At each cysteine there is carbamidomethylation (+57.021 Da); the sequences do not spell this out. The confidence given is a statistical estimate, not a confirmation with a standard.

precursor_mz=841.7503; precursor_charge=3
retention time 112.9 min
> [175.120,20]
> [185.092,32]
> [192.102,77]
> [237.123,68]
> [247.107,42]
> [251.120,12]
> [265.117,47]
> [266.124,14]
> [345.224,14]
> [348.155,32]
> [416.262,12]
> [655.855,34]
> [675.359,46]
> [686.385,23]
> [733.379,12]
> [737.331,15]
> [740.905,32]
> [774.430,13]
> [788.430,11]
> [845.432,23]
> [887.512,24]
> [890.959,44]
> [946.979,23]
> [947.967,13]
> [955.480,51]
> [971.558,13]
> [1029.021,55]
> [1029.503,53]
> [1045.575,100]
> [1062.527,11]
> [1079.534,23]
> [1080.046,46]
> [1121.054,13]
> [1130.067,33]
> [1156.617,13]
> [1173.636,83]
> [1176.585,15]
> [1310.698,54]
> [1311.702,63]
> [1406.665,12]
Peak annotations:
ion	m/z
y1	175.12
a2	237.12
b2-18	247.11
b2	265.12
HQ internal	266.12
y3	345.22
b3-18	348.16
y4	416.26
y12(2+)	655.86
y6	675.36
y14(2+)	740.91
y7	774.43
y8	887.51
y17(2+)	890.96
y18(2+)	955.48
y19(2+)	1029.02
y10	1045.58
y20(2+)	1079.53
y21-18(2+)	1121.05
y21(2+)	1130.07
y11-17	1156.62
y11	1173.64
y12	1310.70
y12 M+1	1311.70
Shortlist: {"YTTTFENADGIHQGTLVQMAGLR": "99%"}
Modifications: none
Mass error: +2.7 ppm
Protein: ABC-type multidrug transport system substrate-binding protein (Bd1770, Q6MM72)
Protein's organism: Bdellovibrio bacteriovorus
Neutral mass: 2522.229 Da
Residues whose order the peaks leave open: Y1-T2, N7-D9, G10-I11, G14-T15, Q18-M19, G21-L22

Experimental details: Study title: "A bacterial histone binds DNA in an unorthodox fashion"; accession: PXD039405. The sample: organism: Bdellovibrio bacteriovorus; material: cells; extract: whole cell extract; method: Q Exactive, HCD, 120 min gradient. Protease: trypsin. Frag. method: HCD.